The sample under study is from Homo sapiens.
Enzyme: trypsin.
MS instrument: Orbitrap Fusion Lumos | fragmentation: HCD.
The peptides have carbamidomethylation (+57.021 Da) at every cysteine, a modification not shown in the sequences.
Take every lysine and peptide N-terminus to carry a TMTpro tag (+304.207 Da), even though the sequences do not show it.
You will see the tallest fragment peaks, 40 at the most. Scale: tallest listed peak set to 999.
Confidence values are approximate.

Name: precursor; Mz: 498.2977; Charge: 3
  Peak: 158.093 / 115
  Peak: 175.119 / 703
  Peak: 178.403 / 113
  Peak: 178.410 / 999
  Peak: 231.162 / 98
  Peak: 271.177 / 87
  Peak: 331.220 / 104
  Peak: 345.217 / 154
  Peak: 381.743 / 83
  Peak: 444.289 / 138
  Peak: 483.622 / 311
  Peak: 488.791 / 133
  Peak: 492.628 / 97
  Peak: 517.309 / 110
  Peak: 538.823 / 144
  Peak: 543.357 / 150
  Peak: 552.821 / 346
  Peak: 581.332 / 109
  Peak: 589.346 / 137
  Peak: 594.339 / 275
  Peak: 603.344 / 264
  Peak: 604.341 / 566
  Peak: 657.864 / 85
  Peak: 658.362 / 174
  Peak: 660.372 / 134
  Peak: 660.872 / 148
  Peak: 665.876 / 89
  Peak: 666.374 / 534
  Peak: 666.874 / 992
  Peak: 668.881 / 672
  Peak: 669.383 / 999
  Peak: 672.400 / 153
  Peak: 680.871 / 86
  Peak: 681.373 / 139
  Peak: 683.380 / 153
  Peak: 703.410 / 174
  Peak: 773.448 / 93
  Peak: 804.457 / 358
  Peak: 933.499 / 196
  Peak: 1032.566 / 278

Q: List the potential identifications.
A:
- RVETVSQTLR (prob. 99%)

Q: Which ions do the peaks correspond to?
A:
* 175.12 = y(1)
* 604.34 = y(5)
* 804.46 = y(7)
* 552.82 = b(7)++
* 1032.57 = y(9)
* 594.34 = b(8)-H2O++
* 603.34 = b(8)++
* 933.50 = y(8)
* 703.41 = y(6)
* 345.22 = b(3)++
* 672.40 = b(3)-NH3
* 543.36 = b(2)-NH3
* 488.79 = b(6)++
* 158.09 = y(1)-NH3
* 517.31 = y(4)
* 231.16 = b(1)++
* 773.45 = b(4)-NH3
* 271.18 = y(2)-NH3

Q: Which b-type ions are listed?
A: b1, b3, b6, b7 and b8.